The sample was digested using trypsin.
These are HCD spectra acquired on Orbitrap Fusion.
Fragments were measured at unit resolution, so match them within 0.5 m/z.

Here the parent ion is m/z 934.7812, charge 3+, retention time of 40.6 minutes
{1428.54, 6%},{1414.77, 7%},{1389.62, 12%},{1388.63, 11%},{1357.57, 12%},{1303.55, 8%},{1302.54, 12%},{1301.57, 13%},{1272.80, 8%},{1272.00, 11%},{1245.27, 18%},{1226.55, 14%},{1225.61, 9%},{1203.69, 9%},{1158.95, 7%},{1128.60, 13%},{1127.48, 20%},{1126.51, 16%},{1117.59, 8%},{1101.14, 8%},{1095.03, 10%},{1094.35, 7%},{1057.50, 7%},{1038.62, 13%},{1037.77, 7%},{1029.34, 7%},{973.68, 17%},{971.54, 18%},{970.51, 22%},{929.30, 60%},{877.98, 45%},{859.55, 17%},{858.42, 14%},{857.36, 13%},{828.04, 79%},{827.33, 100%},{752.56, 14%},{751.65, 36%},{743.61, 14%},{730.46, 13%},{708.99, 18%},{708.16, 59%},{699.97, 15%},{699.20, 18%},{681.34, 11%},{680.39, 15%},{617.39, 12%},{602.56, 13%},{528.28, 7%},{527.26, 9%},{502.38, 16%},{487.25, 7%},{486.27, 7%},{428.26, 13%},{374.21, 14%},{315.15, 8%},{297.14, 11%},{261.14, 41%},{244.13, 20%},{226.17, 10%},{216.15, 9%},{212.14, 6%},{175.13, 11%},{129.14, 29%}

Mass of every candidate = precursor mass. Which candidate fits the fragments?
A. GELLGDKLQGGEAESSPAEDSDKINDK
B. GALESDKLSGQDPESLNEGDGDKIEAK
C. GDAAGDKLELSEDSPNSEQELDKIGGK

Candidate C, GDAAGDKLELSEDSPNSEQELDKIGGK.

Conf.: 0.99
Marked peaks: 129.14: y1-18; 216.15: a3; 226.17: b3-18; 244.13: b3; 261.14: y3; 297.14: b4-18; 315.15: b4; 374.21: y4; 487.25: b6; 502.38: y5; 602.56: y11^2; 617.39: y6; 708.16: y13^2; 730.46: y7; 743.61: b15^2; 751.65: y14^2; 857.36: b9; 859.55: y8; 970.51: b10; 971.54: b10 13C; 973.68: y18^2; 1057.50: b11; 1095.03: y20^2; 1158.95: y21^2; 1203.69: y11; 1301.57: b13; 1302.54: b13 13C; 1388.63: b14; 1414.77: y13